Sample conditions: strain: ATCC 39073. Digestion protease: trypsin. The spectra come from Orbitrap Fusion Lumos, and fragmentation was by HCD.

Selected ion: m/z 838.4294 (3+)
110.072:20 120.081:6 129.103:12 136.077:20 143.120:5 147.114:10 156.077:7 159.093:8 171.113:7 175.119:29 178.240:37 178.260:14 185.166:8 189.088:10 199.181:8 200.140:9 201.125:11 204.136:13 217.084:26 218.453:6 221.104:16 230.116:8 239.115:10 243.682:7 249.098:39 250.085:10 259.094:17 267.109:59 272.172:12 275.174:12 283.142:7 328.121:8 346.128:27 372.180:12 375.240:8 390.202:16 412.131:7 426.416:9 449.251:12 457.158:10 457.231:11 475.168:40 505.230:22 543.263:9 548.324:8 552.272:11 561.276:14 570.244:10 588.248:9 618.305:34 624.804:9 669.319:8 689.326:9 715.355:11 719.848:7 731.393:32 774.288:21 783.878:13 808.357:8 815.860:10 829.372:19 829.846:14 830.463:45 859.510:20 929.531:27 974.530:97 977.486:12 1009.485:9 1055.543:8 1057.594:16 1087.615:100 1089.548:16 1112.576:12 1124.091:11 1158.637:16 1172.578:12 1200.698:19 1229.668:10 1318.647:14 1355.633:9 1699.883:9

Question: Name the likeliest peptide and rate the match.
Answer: EHPLTHVGYSYATQVVLLDDAGK
Reliability: 99%

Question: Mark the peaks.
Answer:
267.109: b2
830.463: y8
249.098: b2-H2O
618.305: y6
731.393: y7
929.531: y9
505.230: y5
110.072: imm(H)
136.077: imm(Y)
390.202: y4
1158.637: y11
1057.594: y10
561.276: b10 2+
783.878: b14-H2O 2+
204.136: y2
129.103: y1-H2O
275.174: y3
449.251: internal HPLT
715.355: b6
1124.091: y21 2+
457.231: internal LLDD
552.272: b10-H2O 2+
239.115: a2
1229.668: y12
147.114: y1
1355.633: b12
1699.883: y16
548.324: internal PLTHV
669.319: b12-H2O 2+
719.848: b13-H2O 2+